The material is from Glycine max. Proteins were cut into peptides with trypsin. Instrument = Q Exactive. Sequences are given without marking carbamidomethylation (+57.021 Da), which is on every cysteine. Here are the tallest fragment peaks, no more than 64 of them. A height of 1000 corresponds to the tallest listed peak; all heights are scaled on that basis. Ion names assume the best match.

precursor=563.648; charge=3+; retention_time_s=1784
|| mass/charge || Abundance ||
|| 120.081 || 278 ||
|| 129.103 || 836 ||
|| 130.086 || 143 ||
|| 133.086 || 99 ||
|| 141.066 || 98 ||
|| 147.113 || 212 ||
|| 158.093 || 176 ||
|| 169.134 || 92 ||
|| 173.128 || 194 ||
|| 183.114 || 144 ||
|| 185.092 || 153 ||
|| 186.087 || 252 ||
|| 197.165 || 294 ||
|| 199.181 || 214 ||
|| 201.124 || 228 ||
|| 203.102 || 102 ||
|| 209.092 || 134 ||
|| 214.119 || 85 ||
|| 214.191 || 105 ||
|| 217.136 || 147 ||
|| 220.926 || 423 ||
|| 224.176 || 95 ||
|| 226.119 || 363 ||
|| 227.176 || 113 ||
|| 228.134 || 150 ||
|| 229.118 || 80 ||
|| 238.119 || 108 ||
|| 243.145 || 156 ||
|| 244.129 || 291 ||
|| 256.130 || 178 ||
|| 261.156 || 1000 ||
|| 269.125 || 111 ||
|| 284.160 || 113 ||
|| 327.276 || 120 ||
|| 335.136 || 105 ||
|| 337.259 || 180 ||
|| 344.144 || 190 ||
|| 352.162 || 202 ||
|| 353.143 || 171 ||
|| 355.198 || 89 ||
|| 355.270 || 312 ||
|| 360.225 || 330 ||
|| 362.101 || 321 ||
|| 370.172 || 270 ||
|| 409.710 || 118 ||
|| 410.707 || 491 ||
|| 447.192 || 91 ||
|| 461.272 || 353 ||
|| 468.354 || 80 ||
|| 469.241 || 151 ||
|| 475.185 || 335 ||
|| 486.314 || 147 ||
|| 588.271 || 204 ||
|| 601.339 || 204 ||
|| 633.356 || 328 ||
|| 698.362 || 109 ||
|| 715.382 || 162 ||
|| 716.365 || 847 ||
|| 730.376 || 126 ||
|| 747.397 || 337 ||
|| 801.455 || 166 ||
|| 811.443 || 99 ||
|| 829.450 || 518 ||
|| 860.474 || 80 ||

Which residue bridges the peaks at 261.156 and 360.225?
The spacing of 99.069 matches valine (V), whose residue mass is 99.068.

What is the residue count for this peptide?
Peptide length = 15 residues.

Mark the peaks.
y1 +K: 147.11
y2 +N: 261.16
y3 +V: 360.23
y4 +T: 461.27
y6 +AT: 633.36
y7 +N: 747.40
b3 +KLI: 355.27
b4 +M: 486.31
b5 +N(deam): 601.34
b6 +D: 716.37
b7 +L: 829.45
y1-H2O: 129.10
y1-NH3: 130.09
y2-H2O: 243.15
y2-NH3: 244.13
y7-NH3: 730.38
b2-H2O: 224.18
b3-H2O: 337.26
b3-H2O²⁺: 169.13
b6-H2O: 698.36
b7-H2O: 811.44
a2: 214.19
a3: 327.28
a7: 801.46
internal NA-CO: 158.09
internal TV-CO: 173.13
internal TV-H2O: 183.11
internal TT-H2O: 185.09
internal NA: 186.09
internal LI-CO: 199.18
internal TV: 201.12
internal TT: 203.10
internal VN: 214.12
internal LI: 227.18
internal LN: 228.13
internal DL: 229.12
internal N(deam)DL: 344.14
internal MN(deam)D: 362.10
internal IMN(deam)D: 475.19

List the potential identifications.
- KLIMN(deam)DLLNATTVNK (99%)

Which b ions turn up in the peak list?
b3, b4, b5, b6 and b7.

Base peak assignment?
Ion y2 is the peak at m/z 261.156: the last 2 residues (NK), charge 1+.

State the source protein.
2-hydroxyisoflavanone synthase (IFS2, Q9SWR5), residues 133 to 147 (not unique: other genes encoding it, 6).